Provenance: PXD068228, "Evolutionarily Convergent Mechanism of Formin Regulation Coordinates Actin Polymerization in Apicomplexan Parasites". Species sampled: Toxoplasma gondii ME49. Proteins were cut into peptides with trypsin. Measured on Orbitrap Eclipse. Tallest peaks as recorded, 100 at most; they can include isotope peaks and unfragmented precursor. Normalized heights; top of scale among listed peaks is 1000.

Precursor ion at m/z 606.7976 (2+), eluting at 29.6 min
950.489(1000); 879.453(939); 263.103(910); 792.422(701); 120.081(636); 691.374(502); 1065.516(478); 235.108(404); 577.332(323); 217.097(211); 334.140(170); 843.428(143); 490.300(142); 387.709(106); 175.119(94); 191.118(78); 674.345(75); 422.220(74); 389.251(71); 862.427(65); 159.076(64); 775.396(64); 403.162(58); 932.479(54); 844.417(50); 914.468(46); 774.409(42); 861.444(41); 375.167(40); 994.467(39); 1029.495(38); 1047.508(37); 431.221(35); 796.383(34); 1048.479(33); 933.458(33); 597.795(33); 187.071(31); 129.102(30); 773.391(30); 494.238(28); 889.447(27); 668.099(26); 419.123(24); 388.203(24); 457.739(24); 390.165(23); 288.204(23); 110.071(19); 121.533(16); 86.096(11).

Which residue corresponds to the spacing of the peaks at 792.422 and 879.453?
Spacing 87.031 -> serine (S), residue mass 87.032.

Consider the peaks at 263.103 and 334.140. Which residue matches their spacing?
The distance between the peaks is 71.037, which fits the residue mass of alanine (A), 71.037.

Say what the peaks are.
| m/z | ion |
|---|---|
| 86.096 | Imm-L/I |
| 120.081 | Imm-F |
| 159.076 | internal-AS |
| 175.119 | y1 |
| 187.071 | internal-DA |
| 235.108 | a2 |
| 263.103 | b2 |
| 288.204 | y2 |
| 334.140 | b3 |
| 387.709 | y7-H2O²⁺ |
| 388.203 | y7-NH3²⁺ |
| 389.251 | y3 |
| 390.165 | internal-STNS |
| 403.162 | b4-H2O |
| 431.221 | y8-H2O²⁺ |
| 490.300 | y4 |
| 577.332 | y5 |
| 597.795 | prec-H2O²⁺ |
| 674.345 | y6-NH3 |
| 691.374 | y6 |
| 774.409 | y7-H2O |
| 775.396 | y7-NH3 |
| 792.422 | y7 |
| 861.444 | y8-H2O |
| 862.427 | y8-NH3 |
| 879.453 | y8 |
| 932.479 | y9-H2O |
| 933.458 | y9-NH3 |
| 950.489 | y9 |
| 1047.508 | y10-H2O |
| 1065.516 | y10 |

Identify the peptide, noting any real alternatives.
FDASTNSTTLR
Certainty: 0.99

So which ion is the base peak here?
The ion observed at m/z 950.489 is y9. It represents the last 9 residues (ASTNSTTLR), charge 1+.

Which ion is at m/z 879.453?
The ion y8 accounts for m/z 879.453: the last 8 residues (STNSTTLR), charge 1+.

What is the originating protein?
Glycogen debranching enzyme (TGME49_226910, S8EXR5), residues 1098 to 1108.

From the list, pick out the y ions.
y1, y2, y3, y4, y5, y6, y7, y8, y9 and y10.